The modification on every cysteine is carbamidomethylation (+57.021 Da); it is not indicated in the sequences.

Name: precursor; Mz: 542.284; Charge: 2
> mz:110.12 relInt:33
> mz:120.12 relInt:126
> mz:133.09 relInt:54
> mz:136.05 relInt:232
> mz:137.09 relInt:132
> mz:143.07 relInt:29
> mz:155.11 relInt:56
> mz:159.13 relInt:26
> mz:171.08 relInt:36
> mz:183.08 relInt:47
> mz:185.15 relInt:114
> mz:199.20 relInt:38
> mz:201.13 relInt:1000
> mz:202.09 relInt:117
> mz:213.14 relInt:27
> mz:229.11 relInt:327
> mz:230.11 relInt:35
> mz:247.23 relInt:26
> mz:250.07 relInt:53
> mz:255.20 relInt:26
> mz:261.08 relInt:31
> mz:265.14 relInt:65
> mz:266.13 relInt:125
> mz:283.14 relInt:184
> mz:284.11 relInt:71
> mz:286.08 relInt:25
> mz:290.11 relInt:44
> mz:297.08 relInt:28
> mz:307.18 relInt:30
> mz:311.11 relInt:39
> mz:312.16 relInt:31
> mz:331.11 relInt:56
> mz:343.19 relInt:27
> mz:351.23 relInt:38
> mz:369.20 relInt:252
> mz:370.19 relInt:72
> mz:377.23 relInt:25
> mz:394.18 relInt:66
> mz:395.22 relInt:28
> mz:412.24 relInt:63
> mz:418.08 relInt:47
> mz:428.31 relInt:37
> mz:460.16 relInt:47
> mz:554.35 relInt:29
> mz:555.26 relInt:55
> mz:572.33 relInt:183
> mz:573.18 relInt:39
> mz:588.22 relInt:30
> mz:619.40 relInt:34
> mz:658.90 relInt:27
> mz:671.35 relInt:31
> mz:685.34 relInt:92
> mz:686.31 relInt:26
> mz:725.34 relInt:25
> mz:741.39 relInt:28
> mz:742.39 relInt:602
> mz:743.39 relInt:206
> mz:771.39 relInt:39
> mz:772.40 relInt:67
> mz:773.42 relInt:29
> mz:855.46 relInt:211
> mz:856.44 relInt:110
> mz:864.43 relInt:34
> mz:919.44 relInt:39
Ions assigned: 155.11 y1, 283.14 y2, 412.24 y3, 572.33 y4, 685.34 y5, 343.19 y5(2+), 742.39 y6, 855.46 y7, 229.11 b2, 265.14 y2-18, 266.13 y2-17, 394.18 y3-18, 554.35 y4-18, 555.26 y4-17, 725.34 y6-17, 201.13 a2, 573.18 y4+i, 686.31 y5+i, 743.39 y6+i, 856.44 y7+i
Potential peptides:
- DLLGLCEQK(+8), probability 0.99
Mods: a heavy SILAC label on K9
Theoretical neutral mass: 1082.5521 Da
Intensity explained: 59%
Protein match: Exportin-1 (XPO1, O14980)
Residues: 523-531
Organism: Homo sapiens

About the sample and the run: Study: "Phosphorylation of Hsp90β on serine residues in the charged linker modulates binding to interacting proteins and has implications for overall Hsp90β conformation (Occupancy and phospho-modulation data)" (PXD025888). The sample derives from Homo sapiens. MS instrument: Orbitrap Fusion. Fragment tolerance: 0.5 m/z.